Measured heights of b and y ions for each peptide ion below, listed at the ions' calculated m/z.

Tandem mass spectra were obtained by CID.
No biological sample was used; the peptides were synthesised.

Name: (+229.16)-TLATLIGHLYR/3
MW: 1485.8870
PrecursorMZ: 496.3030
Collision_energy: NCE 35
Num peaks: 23
175.119 3 y1
294.666 29 y4(2+)
323.177 31 y5(2+)
331.218 2 b1
338.182 15 y2
379.719 23 y6(2+)
436.261 12 y7(2+)
444.302 4 b2
451.266 30 y3
486.785 5 y8(2+)
515.339 11 b3
518.821 12 b8(2+)
575.363 13 b9(2+)
578.846 1 y10(2+)
588.325 32 y4
616.387 42 b4
645.347 100 y5
656.895 1 b10(2+)
729.471 66 b5
758.431 27 y6
842.555 10 b6
871.515 2 y7
899.576 11 b7

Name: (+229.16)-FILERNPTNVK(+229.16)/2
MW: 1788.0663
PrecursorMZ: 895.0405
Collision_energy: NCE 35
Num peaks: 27
376.276 28 y1
377.239 16 b1
444.779 1 b5(2+)
475.344 12 y2
490.323 15 b2
529.319 22 y7(2+)
589.387 11 y3
593.841 2 y8(2+)
600.851 2 b8(2+)
603.407 12 b3
650.383 2 y9(2+)
657.872 17 b9(2+)
690.435 4 y4
706.925 15 y10(2+)
732.449 31 b4
787.488 100 y5
888.550 7 b5
901.530 14 y6
1002.593 24 b6
1057.632 27 y7
1099.646 1 b7
1186.674 7 y8
1200.694 6 b8
1299.758 12 y9
1314.737 13 b9
1412.842 14 y10
1413.805 33 b10

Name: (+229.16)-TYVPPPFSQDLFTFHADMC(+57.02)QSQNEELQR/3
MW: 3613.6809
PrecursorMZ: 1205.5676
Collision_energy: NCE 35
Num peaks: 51
416.262 4 y3
458.728 4 y7(2+)
494.281 14 b2
545.304 8 y4
566.273 4 y9(2+)
593.350 62 b3
769.322 12 y12(2+)
788.390 6 y6
804.841 6 y13(2+)
873.370 14 y14(2+)
884.508 2 b6
916.448 4 y7
946.904 6 y15(2+)
997.428 6 y16(2+)
1003.480 18 y8
1004.014 4 b15(2+)
1031.576 8 b7
1039.533 4 b16(2+)
1070.962 8 y17(2+)
1097.046 24 b17(2+)
1118.608 6 b8
1127.504 16 y18(2+)
1131.539 4 y9
1162.567 14 b18(2+)
1185.018 20 y19(2+)
1242.582 6 b19(2+)
1246.667 4 b9
1249.047 2 y20(2+)
1291.570 10 y10
1292.563 6 y21(2+)
1306.611 12 b20(2+)
1361.694 12 b10
1414.156 8 b22(2+)
1422.610 26 y11
1463.150 12 y24(2+)
1474.778 6 b11
1511.677 100 y25(2+)
1535.699 6 b24(2+)
1537.637 20 y12
1561.211 2 y26(2+)
1600.221 12 b25(2+)
1608.674 16 y13
1621.846 8 b12
1642.742 6 y27(2+)
1656.763 8 b26(2+)
1720.792 10 b27(2+)
1722.894 4 b13
1745.733 8 y14
1869.962 8 b14
1892.801 6 y15
1993.849 4 y16

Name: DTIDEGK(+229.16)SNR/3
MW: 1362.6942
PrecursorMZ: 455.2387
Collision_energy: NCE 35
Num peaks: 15
175.119 9 y1
217.082 11 b2
289.162 3 y2
330.166 10 b3
367.230 6 y4(2+)
376.194 16 y3
395.740 24 y5(2+)
445.193 22 b4
460.262 8 y6(2+)
494.761 6 b7(2+)
517.775 100 y7(2+)
538.277 5 b8(2+)
574.235 63 b5
595.299 8 b9(2+)
631.257 1 b6

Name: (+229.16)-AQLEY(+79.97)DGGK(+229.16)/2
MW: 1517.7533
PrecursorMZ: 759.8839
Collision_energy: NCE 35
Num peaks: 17
301.207 13 b1
376.276 18 y1
429.266 25 b2
433.297 6 y2
489.213 11 y6(2+)
490.319 100 y3
542.350 13 b3
605.346 9 y4
609.784 2 y8(2+)
671.393 23 b4
848.375 14 y5
914.422 6 b5
977.418 4 y6
1029.449 80 b6
1086.471 5 b7
1090.502 19 y7
1143.492 8 b8

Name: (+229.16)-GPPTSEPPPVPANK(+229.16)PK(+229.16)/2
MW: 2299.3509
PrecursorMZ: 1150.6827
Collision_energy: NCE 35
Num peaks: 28
376.276 2 y1
384.244 2 b2
473.328 11 y2
582.345 4 b4
654.924 3 y8(2+)
669.377 11 b5
703.450 3 y9(2+)
751.977 13 y10(2+)
798.419 90 b6
830.586 4 y3
895.472 10 b7
910.538 1 y13(2+)
914.522 13 b14(2+)
944.629 5 y4
992.525 2 b8
1007.591 26 y15(2+)
1015.666 2 y5
1089.578 1 b9
1112.719 56 y6
1188.646 22 b10
1308.840 12 y8
1356.736 1 b12
1405.893 17 y9
1470.779 2 b13
1502.946 100 y10
1631.989 2 y11
1719.021 2 y12
1828.037 5 b14

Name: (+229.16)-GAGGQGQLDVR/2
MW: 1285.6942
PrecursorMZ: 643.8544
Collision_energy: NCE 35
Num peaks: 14
274.187 61 y2
287.192 1 b1
358.229 2 b2
415.250 1 b3
472.272 2 b4
600.330 5 b5
657.352 1 b6
687.378 1 y6
785.410 4 b7
898.494 4 b8
929.480 3 y9
1000.517 1 y10
1013.521 100 b9
1112.590 3 b10

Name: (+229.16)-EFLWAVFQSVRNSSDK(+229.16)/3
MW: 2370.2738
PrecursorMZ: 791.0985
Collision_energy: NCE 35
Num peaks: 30
359.213 21 b1
376.276 79 y1
468.259 1 y6(2+)
491.303 9 y2
506.281 28 b2
517.793 6 y7(2+)
578.335 7 y3
619.365 34 b3
665.367 15 y4
698.873 12 y10(2+)
748.407 21 y11(2+)
779.410 24 y5
783.925 6 y12(2+)
796.943 6 b11(2+)
805.445 18 b4
853.964 4 b12(2+)
876.482 59 b5
897.480 6 b13(2+)
933.507 21 y14(2+)
935.511 3 y6
940.996 6 b14(2+)
975.550 29 b6
998.510 100 b15(2+)
1007.041 74 y15(2+)
1121.611 4 y8
1122.619 13 b7
1250.677 6 b8
1337.709 4 b9
1396.738 4 y10
1566.844 1 y12

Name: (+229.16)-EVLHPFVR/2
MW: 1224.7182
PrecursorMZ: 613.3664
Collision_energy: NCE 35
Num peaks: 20
175.119 6 y1
274.187 3 y2
328.187 1 y5(2+)
354.716 18 b4(2+)
359.213 42 b1
384.729 1 y6(2+)
403.242 13 b5(2+)
421.256 2 y3
458.281 48 b2
476.776 32 b6(2+)
518.309 58 y4
526.311 22 b7(2+)
571.365 72 b3
655.367 34 y5
708.424 100 b4
768.452 37 y6
805.477 2 b5
867.520 52 y7
952.545 14 b6
1051.614 26 b7

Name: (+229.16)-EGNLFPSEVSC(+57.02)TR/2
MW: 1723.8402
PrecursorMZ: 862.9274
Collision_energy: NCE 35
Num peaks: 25
359.213 12 b1
376.174 16 y6(2+)
416.234 6 b2
436.197 3 y3
523.229 8 y4
530.277 35 b3
622.298 27 y5
643.361 53 b4
655.314 1 y11(2+)
683.825 6 y12(2+)
751.340 4 y6
790.430 92 b5
838.372 6 y7
887.482 3 b6
935.425 100 y8
974.514 4 b7
1082.494 51 y9
1103.557 25 b8
1195.578 15 y10
1202.625 14 b9
1289.657 4 b10
1309.620 5 y11
1366.642 24 y12
1449.688 2 b11
1550.736 7 b12

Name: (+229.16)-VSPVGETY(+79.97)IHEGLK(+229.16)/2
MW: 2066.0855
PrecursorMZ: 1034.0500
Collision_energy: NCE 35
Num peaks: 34
329.239 17 b1
376.276 61 y1
416.271 45 b2
489.360 10 y2
513.323 6 b3
546.381 46 y3
584.802 6 y7(2+)
612.392 22 b4
635.326 12 y8(2+)
669.413 9 b5
675.424 43 y4
696.842 6 b10(2+)
699.847 1 y9(2+)
728.358 2 y10(2+)
761.363 1 b11(2+)
777.892 13 y11(2+)
798.456 34 b6
812.483 47 y5
826.418 100 y12(2+)
846.416 6 b13(2+)
869.934 34 y13(2+)
899.504 13 b7
925.567 34 y6
1142.533 18 b8
1255.617 20 b9
1269.644 53 y8
1392.676 13 b10
1455.708 26 y10
1521.719 33 b11
1554.777 19 y11
1578.740 5 b12
1651.829 32 y12
1691.824 28 b13
1738.861 16 y13

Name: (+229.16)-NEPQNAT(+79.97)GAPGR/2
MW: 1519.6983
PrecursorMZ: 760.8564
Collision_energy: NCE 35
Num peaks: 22
329.193 51 y3
344.213 9 b1
355.155 3 y7(2+)
400.230 7 y4
457.252 100 y5
473.256 56 b2
476.206 1 y9(2+)
570.308 4 b3
589.253 2 y11(2+)
638.266 2 y6
698.367 15 b4
709.303 4 y7
812.410 6 b5
823.346 3 y8
883.447 10 b6
951.404 9 y9
1048.457 35 y10
1064.461 2 b7
1121.483 3 b8
1177.500 1 y11
1192.520 66 b9
1346.594 1 b11